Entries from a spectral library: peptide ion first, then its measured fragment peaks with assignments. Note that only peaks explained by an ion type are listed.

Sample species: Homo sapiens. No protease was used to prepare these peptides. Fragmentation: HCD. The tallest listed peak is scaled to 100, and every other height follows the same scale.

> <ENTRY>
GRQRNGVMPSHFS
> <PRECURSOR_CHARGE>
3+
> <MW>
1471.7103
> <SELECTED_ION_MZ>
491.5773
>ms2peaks
* 104.0525(5) (immonium M)
* 110.0713(100) (immonium H)
* 120.0808(54) (immonium F)
* 129.1024(14) (internal GV-CO)
* 157.0964(6) (internal GV)
* 253.1195(9) (y2)
* 326.6669(4) (b6-NH3^2)
* 335.1810(4) (b6^2)
* 384.7144(10) (b7^2)
* 450.2367(19) (b8^2)
* 498.7581(10) (b9^2)
* 533.2750(14) (b10-H2O^2)
* 542.2786(47) (b10^2)
* 610.8096(7) (b11^2)
* 652.3275(5) (b6-NH3)
* 751.4025(7) (b7-NH3)
* 882.4327(9) (b8-NH3)
* 1065.5460(6) (b10-H2O)
Estimated confidence: almost certain, 99%

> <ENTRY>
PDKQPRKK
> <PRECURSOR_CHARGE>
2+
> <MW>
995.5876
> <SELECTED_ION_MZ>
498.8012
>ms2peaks
* 129.1025(58) (y1-H2O)
* 185.0922(25) (a2)
* 213.0877(22) (b2)
* 226.1197(13) (b4-H2O^2)
* 244.1287(24) (internal DK)
* 341.1831(18) (b3)
* 382.2580(8) (internal PRK)
* 392.7617(18) (y6^2)
* 441.7697(14) (y7-NH3^2)
* 450.2751(23) (y7^2)
* 451.2300(14) (b4-H2O)
* 469.2390(15) (b4)
* 511.3389(16) (y4-NH3)
* 528.3641(100) (y4)
* 656.4199(56) (y5)
* 767.4934(15) (y6-NH3)
* 784.5146(71) (y6)
* 899.5405(90) (y7)
Estimated confidence: almost certain, 98%